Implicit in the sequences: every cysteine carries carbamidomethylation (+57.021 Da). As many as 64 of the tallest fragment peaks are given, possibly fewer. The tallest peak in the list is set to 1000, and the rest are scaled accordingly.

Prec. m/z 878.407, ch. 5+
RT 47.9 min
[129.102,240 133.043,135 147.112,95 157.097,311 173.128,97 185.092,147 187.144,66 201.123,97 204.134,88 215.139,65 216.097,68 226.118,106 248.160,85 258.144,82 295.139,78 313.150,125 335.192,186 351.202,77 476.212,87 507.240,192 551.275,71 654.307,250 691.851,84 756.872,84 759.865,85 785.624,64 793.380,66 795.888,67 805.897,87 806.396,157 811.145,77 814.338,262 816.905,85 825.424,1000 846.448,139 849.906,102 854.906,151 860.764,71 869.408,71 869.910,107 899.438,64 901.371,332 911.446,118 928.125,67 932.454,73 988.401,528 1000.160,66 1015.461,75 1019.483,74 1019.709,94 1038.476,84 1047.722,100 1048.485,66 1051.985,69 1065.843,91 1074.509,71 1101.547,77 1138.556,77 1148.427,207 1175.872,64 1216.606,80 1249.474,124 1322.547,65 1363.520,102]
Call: SPQYCQVIHRLPMPNLKDELHHSGWNTCSSCFGDSTK selected as M+1 0.90
Formula: C187H284N56O59S4
Explained intensity: 50%
Protein's organism: Homo sapiens
Neutral mass: 4386.999 Da (M+1 peak)
Peak assignments: 129.102 [y1-H2O], 133.043 [imm C(cam)], 147.112 [y1], 157.097 [a2], 185.092 [b2], 216.097 [int. NT], 226.118 [int. PQ], 248.160 [y2], 295.139 [b3-H2O], 313.150 [b3], 335.192 [y3], 476.212 [b4], 507.240 [y5], 654.307 [y6], 691.851 [b11++], 805.897 [b13++], 806.396 [b13++ iso1], 814.338 [y7], 901.371 [y8], 911.446 [b15++], 988.401 [y9], 1148.427 [y10], 1249.474 [y11], 1363.520 [y12]

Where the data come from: Source organism: Homo sapiens. Digest: trypsin. The experiment used HCD for fragmentation.